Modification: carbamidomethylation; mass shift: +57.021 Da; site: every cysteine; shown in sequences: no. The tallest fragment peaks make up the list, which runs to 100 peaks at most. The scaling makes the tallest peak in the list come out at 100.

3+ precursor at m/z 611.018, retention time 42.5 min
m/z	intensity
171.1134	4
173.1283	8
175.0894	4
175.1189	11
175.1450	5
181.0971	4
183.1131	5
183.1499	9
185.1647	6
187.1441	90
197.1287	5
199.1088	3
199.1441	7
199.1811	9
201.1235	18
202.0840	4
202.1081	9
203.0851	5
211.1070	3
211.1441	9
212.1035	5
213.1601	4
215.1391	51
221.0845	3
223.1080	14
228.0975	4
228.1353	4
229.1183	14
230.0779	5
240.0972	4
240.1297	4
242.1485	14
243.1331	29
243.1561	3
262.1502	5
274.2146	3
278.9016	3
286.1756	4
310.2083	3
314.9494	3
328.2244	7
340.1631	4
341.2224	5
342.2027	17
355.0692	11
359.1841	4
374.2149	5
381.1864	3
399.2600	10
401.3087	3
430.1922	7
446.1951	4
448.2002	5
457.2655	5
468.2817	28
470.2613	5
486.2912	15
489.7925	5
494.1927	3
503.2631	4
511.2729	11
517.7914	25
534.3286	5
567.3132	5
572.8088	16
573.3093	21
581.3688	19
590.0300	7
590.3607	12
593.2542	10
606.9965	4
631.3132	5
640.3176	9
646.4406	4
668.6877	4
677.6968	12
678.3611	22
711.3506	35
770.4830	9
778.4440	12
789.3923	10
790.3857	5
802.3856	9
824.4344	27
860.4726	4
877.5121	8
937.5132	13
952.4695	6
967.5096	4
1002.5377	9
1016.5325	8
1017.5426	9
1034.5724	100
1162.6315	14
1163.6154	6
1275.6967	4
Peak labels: 175.1189 = y1, 374.2149 = y3, 511.2729 = y4, 640.3176 = y5, 711.3506 = y6, 824.4344 = y7, 937.5132 = y8, 1034.5724 = y9, 517.7914 = y9 2+, 1162.6315 = y10, 215.1391 = b2, 328.2244 = b3, 457.2655 = b4, 1017.5426 = y9-NH3, 572.8088 = y10-H2O 2+, 573.3093 = y10-NH3 2+, 197.1287 = b2-H2O, 310.2083 = b3-H2O, 877.5121 = b8-NH3, 187.1441 = a2, 183.1499 = PL-CO internal, 185.1647 = VL-CO internal, 201.1235 = EV-CO internal, 211.1070 = EV-H2O internal, 211.1441 = PL internal, 213.1601 = VL internal, 229.1183 = EV internal, 242.1485 = LQ internal, 243.1331 = IE internal, 342.2027 = IEV internal, 470.2613 = EVLQ internal
Best match: TLIEVLQPLIAEHQAR (prob. 99%)
Modifications: none
Elemental formula: C82H139N23O24
Share of listed intensity explained: 58%
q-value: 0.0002
Residues the ladder does not order: T1-L2, V5-L6, Q14-A15

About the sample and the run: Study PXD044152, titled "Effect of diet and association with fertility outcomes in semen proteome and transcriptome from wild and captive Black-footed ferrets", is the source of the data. Sample: Mustela nigripes. Experimental condition: material: semen (pooled by diet group); method: C18 nanoLC 60 min, Orbitrap Exploris 480, data-dependent acquisition. Peptides were produced with trypsin as the protease.